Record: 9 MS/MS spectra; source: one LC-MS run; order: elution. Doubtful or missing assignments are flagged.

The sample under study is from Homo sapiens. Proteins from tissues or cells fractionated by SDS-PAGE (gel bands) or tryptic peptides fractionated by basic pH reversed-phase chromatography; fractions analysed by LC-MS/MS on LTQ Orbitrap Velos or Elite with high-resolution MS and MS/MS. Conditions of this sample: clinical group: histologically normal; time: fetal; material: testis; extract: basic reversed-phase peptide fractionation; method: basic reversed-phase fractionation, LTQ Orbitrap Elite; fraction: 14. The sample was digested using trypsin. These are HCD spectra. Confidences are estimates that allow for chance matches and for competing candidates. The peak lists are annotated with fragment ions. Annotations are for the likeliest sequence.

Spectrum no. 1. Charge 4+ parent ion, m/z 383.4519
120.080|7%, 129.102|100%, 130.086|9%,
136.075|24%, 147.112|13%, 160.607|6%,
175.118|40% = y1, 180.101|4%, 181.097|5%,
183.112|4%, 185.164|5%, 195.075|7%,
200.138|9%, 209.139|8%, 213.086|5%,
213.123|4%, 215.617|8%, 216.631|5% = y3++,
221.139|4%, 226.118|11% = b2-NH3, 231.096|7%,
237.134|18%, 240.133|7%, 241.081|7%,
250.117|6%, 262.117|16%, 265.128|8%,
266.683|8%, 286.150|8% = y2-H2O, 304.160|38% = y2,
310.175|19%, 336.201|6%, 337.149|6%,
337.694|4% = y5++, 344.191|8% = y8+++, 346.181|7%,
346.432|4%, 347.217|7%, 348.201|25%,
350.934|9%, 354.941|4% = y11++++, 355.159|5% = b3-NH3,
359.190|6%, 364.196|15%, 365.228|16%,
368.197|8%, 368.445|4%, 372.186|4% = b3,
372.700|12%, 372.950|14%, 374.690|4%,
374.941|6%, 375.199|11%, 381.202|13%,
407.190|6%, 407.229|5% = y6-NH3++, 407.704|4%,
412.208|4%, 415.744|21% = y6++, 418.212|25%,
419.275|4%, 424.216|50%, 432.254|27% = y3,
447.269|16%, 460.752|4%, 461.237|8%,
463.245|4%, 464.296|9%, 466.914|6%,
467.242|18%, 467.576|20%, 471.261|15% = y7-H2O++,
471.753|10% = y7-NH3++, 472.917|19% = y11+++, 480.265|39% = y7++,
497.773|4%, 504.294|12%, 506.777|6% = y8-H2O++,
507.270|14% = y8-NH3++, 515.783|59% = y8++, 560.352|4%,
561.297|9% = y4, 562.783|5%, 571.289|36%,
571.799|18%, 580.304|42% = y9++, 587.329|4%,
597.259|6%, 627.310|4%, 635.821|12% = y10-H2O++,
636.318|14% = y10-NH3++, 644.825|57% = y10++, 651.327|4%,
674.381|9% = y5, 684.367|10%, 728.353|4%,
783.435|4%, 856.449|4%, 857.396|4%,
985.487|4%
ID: (carb)-AKEEAERLEKER (0.99)
Mods: carbamylation on the N-terminus; Chemical formula: C62H107N21O24; Explained intensity: 38%

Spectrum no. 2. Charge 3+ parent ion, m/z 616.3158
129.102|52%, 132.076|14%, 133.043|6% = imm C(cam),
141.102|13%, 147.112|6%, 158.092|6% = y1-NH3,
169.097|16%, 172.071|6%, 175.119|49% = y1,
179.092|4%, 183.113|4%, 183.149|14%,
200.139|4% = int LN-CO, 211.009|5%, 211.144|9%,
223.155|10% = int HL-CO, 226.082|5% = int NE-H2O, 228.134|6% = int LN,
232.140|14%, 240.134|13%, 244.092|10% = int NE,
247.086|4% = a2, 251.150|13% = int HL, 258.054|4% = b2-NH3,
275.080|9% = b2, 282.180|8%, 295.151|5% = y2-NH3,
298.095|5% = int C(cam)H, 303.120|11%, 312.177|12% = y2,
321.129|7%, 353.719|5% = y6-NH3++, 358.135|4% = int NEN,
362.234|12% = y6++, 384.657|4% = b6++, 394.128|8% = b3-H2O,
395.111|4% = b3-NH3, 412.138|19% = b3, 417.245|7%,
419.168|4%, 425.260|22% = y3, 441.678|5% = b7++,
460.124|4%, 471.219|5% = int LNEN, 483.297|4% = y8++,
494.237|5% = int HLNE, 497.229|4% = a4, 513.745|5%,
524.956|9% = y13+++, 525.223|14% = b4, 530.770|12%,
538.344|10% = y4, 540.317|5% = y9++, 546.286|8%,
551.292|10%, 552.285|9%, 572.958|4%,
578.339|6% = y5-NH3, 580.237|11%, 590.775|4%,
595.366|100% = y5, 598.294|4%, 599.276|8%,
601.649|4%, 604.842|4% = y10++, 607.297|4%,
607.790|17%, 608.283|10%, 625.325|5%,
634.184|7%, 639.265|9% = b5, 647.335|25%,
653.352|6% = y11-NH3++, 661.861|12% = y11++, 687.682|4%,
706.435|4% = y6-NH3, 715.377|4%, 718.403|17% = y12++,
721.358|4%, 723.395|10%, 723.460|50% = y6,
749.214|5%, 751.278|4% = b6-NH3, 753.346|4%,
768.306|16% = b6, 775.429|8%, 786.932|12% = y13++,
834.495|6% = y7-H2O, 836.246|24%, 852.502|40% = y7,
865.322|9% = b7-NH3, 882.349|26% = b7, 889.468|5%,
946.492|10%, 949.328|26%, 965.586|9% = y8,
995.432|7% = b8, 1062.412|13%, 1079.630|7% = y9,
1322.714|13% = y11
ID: NC(cam)HLNENIEKGLLHR (0.99)
Mods: carbamidomethylation on C2; Chemical formula: C77H127N27O24S; Explained intensity: 58%

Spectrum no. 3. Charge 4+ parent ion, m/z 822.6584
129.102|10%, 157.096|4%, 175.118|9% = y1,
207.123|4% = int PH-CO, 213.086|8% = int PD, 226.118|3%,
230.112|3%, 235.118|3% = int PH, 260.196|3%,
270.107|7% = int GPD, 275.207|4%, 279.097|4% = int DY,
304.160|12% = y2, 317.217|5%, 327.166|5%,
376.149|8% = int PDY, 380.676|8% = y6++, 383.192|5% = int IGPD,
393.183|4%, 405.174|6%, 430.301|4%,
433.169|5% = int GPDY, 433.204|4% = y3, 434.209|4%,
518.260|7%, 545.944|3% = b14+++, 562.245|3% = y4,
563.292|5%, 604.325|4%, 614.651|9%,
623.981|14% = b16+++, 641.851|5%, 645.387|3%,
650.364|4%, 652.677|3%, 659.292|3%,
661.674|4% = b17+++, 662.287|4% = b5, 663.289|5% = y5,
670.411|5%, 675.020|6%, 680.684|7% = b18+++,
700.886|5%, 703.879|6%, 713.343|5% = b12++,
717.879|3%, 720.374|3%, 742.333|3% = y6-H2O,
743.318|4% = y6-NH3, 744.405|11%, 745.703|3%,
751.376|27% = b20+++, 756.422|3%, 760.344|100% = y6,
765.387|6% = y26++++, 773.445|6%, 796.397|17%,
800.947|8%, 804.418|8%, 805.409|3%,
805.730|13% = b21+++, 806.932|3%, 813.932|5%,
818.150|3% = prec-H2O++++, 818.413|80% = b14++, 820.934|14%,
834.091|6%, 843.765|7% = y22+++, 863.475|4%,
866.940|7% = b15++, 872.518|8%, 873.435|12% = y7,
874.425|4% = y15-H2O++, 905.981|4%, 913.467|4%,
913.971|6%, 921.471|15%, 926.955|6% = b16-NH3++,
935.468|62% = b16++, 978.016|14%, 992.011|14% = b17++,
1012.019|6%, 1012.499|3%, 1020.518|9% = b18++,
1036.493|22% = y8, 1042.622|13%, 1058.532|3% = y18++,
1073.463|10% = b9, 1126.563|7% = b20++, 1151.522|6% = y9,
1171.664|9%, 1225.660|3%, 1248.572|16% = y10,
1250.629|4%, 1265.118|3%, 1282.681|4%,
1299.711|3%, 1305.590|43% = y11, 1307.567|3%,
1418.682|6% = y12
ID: (carb)-ADFREPNAEVPRPIPHIGPDYIPTEEER (0.99)
Mods: carbamylation on the N-terminus; Chemical formula: C145H219N41O47; Explained intensity: 65%

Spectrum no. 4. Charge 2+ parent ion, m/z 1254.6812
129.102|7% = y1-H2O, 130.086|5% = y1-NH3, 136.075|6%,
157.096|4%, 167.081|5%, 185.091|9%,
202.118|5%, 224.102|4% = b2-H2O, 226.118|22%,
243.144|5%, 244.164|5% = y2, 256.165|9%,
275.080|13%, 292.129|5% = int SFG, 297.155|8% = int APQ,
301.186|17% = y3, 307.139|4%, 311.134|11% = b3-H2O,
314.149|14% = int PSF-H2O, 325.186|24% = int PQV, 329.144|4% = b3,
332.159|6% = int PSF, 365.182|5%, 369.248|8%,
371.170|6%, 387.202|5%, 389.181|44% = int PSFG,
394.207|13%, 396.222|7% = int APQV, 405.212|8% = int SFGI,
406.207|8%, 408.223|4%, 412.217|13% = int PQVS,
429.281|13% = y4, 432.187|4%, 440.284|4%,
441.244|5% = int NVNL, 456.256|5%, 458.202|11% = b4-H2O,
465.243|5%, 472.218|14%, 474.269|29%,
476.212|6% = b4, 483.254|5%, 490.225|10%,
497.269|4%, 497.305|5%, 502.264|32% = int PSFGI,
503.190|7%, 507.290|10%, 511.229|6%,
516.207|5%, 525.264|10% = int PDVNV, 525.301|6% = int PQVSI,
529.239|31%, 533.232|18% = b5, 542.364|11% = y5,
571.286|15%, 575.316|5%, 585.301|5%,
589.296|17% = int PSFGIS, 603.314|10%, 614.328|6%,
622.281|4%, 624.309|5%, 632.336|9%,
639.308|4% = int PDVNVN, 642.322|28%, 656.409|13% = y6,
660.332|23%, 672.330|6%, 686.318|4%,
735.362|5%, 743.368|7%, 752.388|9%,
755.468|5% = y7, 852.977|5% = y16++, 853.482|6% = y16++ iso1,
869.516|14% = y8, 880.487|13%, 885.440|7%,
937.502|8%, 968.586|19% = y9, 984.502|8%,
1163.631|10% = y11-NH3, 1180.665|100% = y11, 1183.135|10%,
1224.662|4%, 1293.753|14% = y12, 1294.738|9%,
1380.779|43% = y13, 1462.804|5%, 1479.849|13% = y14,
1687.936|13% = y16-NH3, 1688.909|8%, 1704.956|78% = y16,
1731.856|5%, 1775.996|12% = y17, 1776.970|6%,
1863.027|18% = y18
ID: (carb)-TPSFGISAPQVSIPDVNVNLKGPK (0.99)
Mods: carbamylation on the N-terminus; Chemical formula: C112H182N30O35; Explained intensity: 58%

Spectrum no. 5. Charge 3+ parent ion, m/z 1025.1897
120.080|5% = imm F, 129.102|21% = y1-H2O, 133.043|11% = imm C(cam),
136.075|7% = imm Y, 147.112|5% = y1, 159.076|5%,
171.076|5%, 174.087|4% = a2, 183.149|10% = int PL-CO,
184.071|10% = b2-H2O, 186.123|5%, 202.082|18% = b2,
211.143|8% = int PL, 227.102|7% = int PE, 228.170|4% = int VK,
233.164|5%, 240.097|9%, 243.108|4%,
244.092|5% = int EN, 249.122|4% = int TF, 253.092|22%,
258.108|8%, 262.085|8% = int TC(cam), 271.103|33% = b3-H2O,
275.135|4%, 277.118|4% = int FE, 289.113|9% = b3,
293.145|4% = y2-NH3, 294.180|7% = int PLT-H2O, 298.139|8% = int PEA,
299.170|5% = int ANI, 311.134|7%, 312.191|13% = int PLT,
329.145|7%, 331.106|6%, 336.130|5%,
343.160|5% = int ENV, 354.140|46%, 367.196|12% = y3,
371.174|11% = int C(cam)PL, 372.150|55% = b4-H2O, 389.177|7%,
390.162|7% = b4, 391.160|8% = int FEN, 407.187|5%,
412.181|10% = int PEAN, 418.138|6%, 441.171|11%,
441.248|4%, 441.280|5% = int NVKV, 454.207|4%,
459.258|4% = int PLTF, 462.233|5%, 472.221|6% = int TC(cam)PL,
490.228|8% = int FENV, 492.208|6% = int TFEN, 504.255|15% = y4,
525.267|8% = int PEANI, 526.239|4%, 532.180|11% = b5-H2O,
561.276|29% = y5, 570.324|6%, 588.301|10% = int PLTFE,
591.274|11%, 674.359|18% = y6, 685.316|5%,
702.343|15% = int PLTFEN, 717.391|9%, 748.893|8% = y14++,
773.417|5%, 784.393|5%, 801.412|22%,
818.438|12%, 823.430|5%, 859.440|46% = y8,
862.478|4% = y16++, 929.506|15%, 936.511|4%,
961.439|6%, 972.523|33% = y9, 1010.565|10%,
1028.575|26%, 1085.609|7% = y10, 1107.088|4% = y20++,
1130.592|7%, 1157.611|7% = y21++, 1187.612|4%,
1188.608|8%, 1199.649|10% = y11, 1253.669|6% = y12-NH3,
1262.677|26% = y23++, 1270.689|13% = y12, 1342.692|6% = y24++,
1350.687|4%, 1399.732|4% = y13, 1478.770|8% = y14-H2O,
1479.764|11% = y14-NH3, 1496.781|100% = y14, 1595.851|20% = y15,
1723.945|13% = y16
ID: (carb)-ASSTC(cam)PLTFENVKVPEANILGQIGHGYK (0.99)
Mods: carbamylation on the N-terminus and carbamidomethylation on C5; Chemical formula: C135H213N37O43S; Explained intensity: 69%

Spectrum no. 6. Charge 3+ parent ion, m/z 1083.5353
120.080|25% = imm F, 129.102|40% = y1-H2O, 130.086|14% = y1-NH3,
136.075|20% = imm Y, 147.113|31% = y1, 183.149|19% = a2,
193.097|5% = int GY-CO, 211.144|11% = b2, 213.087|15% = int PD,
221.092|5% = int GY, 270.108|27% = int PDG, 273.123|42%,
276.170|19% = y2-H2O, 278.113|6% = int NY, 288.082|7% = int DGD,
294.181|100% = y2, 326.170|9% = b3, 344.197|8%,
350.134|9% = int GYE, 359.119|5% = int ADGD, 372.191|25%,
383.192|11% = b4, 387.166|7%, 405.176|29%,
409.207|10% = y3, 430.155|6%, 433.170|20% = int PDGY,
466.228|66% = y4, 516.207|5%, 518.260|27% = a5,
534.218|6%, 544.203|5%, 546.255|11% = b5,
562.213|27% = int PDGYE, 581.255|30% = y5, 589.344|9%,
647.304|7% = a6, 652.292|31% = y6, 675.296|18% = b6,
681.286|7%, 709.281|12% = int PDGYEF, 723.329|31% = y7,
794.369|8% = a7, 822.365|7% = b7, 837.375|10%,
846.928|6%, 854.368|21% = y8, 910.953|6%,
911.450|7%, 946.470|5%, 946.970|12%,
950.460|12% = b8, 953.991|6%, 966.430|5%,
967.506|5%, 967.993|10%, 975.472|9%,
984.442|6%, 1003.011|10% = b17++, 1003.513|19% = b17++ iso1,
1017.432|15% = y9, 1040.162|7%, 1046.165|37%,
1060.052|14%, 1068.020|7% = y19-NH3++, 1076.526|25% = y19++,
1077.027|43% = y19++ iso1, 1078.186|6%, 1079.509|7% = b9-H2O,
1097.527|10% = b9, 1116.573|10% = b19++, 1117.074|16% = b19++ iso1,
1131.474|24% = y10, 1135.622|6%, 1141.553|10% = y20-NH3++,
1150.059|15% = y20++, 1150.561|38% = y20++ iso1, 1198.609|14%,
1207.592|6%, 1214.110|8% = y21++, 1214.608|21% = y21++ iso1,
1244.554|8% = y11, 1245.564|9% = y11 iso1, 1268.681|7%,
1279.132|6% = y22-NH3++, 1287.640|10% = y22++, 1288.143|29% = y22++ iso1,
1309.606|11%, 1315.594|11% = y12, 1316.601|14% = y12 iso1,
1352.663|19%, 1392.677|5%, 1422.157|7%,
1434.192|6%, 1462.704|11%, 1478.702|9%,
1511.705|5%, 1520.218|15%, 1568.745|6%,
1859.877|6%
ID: LPDGYEFKFPNRLNLEAINYMAADGDFK (0.98)
Mods: none; Chemical formula: C149H218N36O44S; Explained intensity: 71%

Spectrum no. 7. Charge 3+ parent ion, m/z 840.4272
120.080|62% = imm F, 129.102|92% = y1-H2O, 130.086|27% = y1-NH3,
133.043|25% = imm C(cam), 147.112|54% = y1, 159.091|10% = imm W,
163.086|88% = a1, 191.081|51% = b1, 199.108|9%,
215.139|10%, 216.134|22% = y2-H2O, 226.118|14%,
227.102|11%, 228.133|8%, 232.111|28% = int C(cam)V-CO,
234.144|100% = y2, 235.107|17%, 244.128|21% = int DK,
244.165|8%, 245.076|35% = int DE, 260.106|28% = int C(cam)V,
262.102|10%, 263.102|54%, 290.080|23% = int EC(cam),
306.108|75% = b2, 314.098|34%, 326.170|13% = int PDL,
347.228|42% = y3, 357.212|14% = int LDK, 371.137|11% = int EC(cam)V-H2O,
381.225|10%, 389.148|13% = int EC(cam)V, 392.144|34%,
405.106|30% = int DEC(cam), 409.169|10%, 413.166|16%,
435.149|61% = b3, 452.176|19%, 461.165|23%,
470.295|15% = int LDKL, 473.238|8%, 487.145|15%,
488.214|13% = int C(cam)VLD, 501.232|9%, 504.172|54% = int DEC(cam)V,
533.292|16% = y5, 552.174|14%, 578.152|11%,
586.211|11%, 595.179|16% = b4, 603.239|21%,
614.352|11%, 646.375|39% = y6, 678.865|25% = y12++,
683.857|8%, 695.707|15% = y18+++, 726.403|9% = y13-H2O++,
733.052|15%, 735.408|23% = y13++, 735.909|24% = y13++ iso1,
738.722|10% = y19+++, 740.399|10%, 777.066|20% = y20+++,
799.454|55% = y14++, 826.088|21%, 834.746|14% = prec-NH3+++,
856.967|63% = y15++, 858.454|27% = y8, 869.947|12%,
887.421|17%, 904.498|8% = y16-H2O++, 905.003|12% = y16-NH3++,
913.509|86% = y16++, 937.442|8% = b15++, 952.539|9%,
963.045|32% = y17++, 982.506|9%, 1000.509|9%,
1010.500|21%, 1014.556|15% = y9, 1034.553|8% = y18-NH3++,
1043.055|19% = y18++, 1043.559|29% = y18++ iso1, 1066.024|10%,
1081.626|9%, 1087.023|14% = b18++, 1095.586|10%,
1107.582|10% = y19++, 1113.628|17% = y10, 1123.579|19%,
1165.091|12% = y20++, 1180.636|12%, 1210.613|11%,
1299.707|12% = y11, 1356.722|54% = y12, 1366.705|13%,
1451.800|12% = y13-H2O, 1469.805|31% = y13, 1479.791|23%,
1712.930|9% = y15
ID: (carb)-FDEC(cam)VLDKLGWVRPDLGELSK (0.99)
Mods: carbamylation on the N-terminus and carbamidomethylation on C4; Chemical formula: C112H175N29O35S; Explained intensity: 74%

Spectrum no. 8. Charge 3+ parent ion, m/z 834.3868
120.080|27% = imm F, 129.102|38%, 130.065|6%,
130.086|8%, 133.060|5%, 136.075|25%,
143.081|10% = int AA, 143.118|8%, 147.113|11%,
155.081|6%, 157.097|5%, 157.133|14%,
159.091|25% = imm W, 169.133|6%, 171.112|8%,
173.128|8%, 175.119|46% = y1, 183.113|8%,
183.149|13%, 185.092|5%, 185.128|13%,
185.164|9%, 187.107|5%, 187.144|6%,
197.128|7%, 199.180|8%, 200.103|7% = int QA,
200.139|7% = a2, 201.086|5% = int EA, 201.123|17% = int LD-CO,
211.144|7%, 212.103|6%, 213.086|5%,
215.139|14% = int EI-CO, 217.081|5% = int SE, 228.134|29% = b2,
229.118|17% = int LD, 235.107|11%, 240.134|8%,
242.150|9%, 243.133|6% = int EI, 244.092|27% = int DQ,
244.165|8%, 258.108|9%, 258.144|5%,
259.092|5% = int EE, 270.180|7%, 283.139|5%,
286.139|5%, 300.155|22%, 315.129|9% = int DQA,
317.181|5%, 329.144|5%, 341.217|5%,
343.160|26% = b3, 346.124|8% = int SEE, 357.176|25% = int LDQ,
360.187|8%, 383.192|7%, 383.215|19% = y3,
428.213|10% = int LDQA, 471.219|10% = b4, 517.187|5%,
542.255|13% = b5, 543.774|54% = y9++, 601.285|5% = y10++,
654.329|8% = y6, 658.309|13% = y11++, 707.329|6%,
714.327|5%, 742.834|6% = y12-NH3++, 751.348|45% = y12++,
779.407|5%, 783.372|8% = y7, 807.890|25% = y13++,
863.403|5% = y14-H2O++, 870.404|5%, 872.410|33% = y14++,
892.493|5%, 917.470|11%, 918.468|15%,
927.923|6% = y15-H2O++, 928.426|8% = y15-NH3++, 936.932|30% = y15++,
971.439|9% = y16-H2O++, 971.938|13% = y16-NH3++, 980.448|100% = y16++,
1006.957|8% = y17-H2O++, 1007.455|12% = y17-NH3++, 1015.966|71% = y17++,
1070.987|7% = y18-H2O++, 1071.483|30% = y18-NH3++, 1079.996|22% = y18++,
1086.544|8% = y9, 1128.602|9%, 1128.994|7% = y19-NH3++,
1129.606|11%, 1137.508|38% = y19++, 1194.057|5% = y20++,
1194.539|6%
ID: (carb)-ALDQASEEIWNDFREAAEAHR (0.99)
Mods: carbamylation on the N-terminus; Chemical formula: C106H157N33O38; Explained intensity: 68%

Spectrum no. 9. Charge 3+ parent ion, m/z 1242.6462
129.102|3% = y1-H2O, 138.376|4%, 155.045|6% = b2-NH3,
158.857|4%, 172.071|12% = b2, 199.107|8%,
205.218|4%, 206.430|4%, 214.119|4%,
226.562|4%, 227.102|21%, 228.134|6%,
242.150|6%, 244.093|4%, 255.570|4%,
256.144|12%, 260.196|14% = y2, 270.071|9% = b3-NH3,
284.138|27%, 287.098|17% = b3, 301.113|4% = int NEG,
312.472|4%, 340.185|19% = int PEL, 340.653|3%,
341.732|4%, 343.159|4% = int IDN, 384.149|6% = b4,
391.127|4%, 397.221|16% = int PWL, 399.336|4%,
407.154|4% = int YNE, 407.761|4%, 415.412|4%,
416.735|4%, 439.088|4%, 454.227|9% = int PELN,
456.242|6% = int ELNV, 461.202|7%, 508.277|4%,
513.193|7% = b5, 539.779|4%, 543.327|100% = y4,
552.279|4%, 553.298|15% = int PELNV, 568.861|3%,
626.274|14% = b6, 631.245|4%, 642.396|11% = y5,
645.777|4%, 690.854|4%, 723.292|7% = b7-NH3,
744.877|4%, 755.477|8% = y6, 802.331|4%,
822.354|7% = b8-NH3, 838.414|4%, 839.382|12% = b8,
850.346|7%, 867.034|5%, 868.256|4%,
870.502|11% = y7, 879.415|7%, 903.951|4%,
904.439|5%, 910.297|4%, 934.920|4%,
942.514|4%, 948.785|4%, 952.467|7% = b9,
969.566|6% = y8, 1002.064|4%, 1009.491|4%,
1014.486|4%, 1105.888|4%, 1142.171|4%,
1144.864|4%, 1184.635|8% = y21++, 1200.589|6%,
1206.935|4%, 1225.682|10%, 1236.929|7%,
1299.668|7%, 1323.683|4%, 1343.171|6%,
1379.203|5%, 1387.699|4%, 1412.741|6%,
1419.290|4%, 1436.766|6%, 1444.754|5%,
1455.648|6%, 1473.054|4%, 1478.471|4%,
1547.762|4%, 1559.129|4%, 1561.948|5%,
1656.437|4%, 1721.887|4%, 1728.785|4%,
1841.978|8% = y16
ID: NGDPELNVIQNYNEGIIDNLSKDSLVDLVPWLK at M+1 (0.50) or NGDPELNVIQN(deam)YNEGIIDNLSKDSLVDLVPWLK (0.30)